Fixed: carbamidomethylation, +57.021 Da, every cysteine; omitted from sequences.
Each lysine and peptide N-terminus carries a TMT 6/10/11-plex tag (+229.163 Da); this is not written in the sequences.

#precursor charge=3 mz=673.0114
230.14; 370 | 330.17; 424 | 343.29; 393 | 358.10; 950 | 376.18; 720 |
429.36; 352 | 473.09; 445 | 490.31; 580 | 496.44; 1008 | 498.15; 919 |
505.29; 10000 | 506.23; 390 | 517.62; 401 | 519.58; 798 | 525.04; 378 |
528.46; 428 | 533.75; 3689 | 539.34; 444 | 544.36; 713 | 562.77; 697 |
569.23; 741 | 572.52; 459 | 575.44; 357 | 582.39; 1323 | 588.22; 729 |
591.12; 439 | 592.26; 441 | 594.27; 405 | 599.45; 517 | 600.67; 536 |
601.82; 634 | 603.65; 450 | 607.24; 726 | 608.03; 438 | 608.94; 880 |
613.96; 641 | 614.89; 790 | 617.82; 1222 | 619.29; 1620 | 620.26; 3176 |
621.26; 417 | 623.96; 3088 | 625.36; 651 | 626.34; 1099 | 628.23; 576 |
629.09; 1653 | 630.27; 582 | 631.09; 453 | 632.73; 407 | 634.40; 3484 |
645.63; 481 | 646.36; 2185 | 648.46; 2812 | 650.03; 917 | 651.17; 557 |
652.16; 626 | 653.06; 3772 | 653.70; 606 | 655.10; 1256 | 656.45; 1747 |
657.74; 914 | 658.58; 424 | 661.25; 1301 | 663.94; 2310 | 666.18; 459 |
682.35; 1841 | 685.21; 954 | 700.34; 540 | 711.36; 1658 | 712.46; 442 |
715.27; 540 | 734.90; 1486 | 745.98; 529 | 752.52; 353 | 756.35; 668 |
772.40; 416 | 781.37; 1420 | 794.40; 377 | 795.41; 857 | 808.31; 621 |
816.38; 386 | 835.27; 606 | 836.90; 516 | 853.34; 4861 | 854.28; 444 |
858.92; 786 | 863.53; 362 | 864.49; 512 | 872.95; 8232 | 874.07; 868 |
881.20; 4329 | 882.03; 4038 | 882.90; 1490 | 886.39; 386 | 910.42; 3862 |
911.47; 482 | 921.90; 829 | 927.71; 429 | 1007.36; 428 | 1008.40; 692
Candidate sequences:
  QAS[+79.9663]ALIDRPAPHFER | near certain, 99%
PTMs: phosphorylation on S3 | Molecular formula: C83[13C]4H139N25[15N]O27P | Calculated mass: 2016.0145 Da | Mass error: -1.1 ppm | Cleavages seen: 10 of 14 | Protein match: Protein 4.1 (EPB41, P11171) | Organism: Homo sapiens | Precursor neutral mass: 2016.012 Da | Stretches of unproven order: A4-L5, I6-D7, H12-E14
What each peak is: 588.22 y4, 685.21 y5, 756.35 y6, 853.34 y7, 619.29 y10 2+, 711.36 y12 2+, 358.10 b1, 429.36 b2, 1008.40 b7, 921.90 b14 2+, 781.37 y14-H3PO4 2+, 498.15 b3-H3PO4, 569.23 b4-H3PO4, 682.35 b5-H3PO4, 910.42 b7-H3PO4, 533.75 b8-H3PO4 2+, 617.82 b10-H3PO4 2+, 734.90 b12-H3PO4 2+, 872.95 b14-H3PO4 2+, 854.28 y7 M+1, 911.47 b7-H3PO4 M+1

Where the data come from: Sampled organism(s): Homo sapiens. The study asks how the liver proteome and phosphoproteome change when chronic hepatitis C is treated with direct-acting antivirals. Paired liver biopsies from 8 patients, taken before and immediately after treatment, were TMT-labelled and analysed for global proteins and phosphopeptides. Recorded for this sample: material: liver biopsy; clinical group: chronic hepatitis C virus infection; treatment: before and after direct-acting antiviral therapy mixed in TMT plex. Mass spectrometer used: Orbitrap Fusion. The fragment scans are low resolution (about ±0.5 m/z).